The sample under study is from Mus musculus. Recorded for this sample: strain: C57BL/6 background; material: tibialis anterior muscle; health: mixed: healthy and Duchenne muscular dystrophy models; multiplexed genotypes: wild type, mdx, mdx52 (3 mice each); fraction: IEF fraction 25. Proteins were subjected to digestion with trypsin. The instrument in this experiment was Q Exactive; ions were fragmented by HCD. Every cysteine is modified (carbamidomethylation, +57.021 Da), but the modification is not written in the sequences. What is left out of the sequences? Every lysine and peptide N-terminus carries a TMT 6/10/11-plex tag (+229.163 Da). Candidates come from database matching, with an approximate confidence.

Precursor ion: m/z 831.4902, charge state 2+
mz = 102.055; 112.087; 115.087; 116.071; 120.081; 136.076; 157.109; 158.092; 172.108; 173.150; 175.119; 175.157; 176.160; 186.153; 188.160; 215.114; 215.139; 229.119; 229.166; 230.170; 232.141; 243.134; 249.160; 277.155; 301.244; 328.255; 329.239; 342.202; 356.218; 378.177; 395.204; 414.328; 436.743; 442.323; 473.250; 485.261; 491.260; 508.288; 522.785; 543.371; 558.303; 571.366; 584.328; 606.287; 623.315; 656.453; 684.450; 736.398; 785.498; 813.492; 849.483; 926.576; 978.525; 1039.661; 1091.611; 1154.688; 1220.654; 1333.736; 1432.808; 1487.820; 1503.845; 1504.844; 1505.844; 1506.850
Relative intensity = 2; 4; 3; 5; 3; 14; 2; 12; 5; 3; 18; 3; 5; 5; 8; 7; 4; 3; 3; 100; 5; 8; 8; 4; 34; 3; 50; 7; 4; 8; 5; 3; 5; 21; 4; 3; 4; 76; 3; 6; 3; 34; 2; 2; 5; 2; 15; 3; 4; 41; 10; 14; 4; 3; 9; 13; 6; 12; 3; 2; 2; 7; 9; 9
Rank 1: VLELEILDLYGR
Certainty: 99%
Mods: only the fixed ones; Molecular formula: C74[13C]4H129N16[15N]O22; Intensity explained: 86%; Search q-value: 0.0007; Neutral mass: 1660.966 Da; Residues whose order the peaks leave open: none
Fragment matches: immonium E 102.055, immonium R-NH3 112.087, immonium Y 136.076, y1-H2O 157.109, y1-NH3 158.092, y1 175.119, y2-NH3 215.114, int(LE-CO) 215.139, int(LD) 229.119, tag ion 230.170, y2 232.141, int(LE) 243.134, int(LY-CO) 249.160, int(LY) 277.155, a1 301.244, b1 329.239, int(ILD) 342.202, int(LEL) 356.218, y3-NH3 378.177, y3 395.204, a2 414.328, b2 442.323, int(LELE) 485.261, y4-NH3 491.260, y4 508.288, a3 543.371, b3 571.366, y5-NH3 606.287, y5 623.315, a4 656.453, b4 684.450, y6 736.398, a5 785.498, b5 813.492, y7 849.483, b6 926.576, y8 978.525, b7 1039.661, y9 1091.611, b8 1154.688, y10 1220.654, y11 1333.736